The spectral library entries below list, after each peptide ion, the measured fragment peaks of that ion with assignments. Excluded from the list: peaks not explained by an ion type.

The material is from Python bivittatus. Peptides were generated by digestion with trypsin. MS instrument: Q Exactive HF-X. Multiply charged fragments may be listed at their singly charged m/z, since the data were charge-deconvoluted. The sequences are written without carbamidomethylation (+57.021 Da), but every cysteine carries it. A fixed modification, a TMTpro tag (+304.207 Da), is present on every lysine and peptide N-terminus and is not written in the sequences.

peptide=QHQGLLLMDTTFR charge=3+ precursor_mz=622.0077
110.072:72 immonium H
112.087:2 immonium R-17
120.081:11 immonium F
158.092:6 y1-17
171.113:1 internal-GL
175.119:18 y1
186.087:6 internal-QG
199.181:3 internal-LL-28
227.175:3 internal-LL
266.125:3 internal-HQ
284.197:4 internal-GLL
299.171:4 internal-QGL
305.161:7 y2-17
305.214:9 tag ion
322.188:4 y2
340.691:2 b3-18^2
369.205:2 b4-18^2
405.278:9 a1
406.208:2 y3-17
423.235:2 y3
426.238:3 b5-17^2
433.273:54 b1
491.295:3 b6^2
524.283:40 y4
542.337:21 a2
570.332:47 b2
639.309:16 y5
670.395:8 a3
698.390:37 b3
738.384:13 b4-17
755.411:100 b4
770.350:34 y6
840.501:29 a5
868.495:35 b5
883.434:44 y7
964.555:3 b6-17
996.519:11 y8
ID confidence: confident